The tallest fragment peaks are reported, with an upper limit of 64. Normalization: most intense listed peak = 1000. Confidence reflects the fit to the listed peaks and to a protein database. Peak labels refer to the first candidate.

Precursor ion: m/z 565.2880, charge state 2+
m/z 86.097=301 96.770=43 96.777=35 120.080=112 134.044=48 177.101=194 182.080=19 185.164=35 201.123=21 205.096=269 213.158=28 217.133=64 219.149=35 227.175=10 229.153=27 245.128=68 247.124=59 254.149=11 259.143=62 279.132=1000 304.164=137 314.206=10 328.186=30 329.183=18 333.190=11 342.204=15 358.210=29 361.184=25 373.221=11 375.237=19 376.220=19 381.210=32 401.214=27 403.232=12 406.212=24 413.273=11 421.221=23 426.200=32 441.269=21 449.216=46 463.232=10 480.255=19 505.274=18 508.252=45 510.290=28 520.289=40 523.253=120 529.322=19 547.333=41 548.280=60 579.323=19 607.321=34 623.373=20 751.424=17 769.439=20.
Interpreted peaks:
immonium F	120.080
a(2)	177.101
y(1)	182.080
b(2)	205.096
PF-CO internal	217.133
PF internal	245.128
GVP internal	254.149
y(2)	279.132
b(3)	304.164
FGVP internal	401.214
VFGV internal	403.232
y(3)	426.200
a(5)	480.255
b(5)	508.252
y(4)	523.253
a(6)	579.323
b(6)	607.321
Sequences that fit: {"GFVFGVPFPY": 0.99}
Modifications: none | Chemical formula: C60H76N10O12 | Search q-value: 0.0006 | Neutral mass: 1128.561 Da | Specificity: one end was not made by the enzyme | Stretches of unproven order: G1-F2, F4-G5

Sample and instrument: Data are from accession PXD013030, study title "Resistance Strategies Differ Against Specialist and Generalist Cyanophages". Recorded for this sample: organism: Synechococcus; treatment: cyanophage infection. The protease used was trypsin. Fragmentation by HCD; spectra measured on Q Exactive.